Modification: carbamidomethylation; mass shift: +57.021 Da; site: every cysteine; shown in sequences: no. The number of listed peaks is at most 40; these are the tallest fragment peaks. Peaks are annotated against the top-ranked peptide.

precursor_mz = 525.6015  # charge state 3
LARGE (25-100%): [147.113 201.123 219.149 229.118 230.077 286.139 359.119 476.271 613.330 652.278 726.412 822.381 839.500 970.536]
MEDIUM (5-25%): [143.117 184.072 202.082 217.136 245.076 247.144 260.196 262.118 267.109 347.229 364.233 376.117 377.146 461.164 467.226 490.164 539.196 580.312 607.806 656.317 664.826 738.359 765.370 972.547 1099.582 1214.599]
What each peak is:
147.113 y1
260.196 y2
347.229 y3
476.271 y4
613.330 y5
726.412 y6
839.500 y7
970.536 y8
1099.582 y9
1214.599 y10
607.806 y10²⁺
664.826 y11²⁺
738.359 y12²⁺
247.144 b2
656.317 y11-NH3²⁺
219.149 a2
201.123 int. SL
202.082 int. ND-CO
230.077 int. ND
245.076 int. DE
262.118 int. FN
267.109 int. HE
359.119 int. NDE
364.233 int. LLH
376.117 int. DEM
377.146 int. FND
467.226 int. LHES
Rank 1: VFNDEMLLHESLK, 0.99
Bonds covered: 12 of 12

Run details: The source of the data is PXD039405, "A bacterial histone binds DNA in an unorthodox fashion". Experimental condition: organism: Bdellovibrio bacteriovorus; material: cells; extract: whole cell extract; method: Q Exactive, HCD, 120 min gradient. Proteins were cut into peptides with trypsin. Fragmentation was carried out by HCD.